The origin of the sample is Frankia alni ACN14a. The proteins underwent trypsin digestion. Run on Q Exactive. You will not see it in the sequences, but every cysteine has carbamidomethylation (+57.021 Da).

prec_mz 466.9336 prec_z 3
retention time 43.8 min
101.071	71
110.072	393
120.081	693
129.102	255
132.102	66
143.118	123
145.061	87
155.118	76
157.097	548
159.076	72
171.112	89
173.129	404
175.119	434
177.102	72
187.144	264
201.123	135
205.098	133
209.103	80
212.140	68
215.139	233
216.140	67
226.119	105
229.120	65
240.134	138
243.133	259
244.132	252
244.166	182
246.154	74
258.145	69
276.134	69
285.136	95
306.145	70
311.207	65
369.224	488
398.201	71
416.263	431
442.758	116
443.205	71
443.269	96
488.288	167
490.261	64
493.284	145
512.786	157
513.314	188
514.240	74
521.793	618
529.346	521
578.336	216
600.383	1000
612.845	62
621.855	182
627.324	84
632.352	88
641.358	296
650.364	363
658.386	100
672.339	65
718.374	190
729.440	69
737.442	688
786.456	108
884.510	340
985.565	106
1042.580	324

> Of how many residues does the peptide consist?
It contains 14 residues.

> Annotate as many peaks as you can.
175.119 → y1
246.154 → y2
416.263 → y4
529.346 → y5
600.383 → y6
737.442 → y7
369.224 → y7++
884.510 → y8
442.758 → y8++
985.565 → y9
493.284 → y9++
1042.580 → y10
521.793 → y10++
578.336 → y11++
621.855 → y12++
650.364 → y13++
157.097 → b2
244.132 → b3
612.845 → b13++
512.786 → y10-H2O++
641.358 → y13-H2O++
226.119 → b3-H2O
129.102 → a2
143.118 → internal LG-CO
145.061 → internal GS
159.076 → internal GT
171.112 → internal LG
173.129 → internal SL-CO
201.123 → internal SL
209.103 → internal HA
240.134 → internal GSL-H2O
258.145 → internal GSL
285.136 → internal FH
306.145 → internal GTF
443.205 → internal GTFH
110.072 → H immonium
120.081 → F immonium

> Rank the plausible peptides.
- VGSLGTFHALGLAR - firm

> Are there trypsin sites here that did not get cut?
Missed cleavages: none.

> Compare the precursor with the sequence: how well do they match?
The deviation from the calculated m/z of 466.9333 is +0.7 ppm.

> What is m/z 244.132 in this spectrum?
What appears at m/z 244.132 is b3, namely the first 3 residues (VGS), charge 1+.

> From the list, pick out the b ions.
b2, b3 and b13.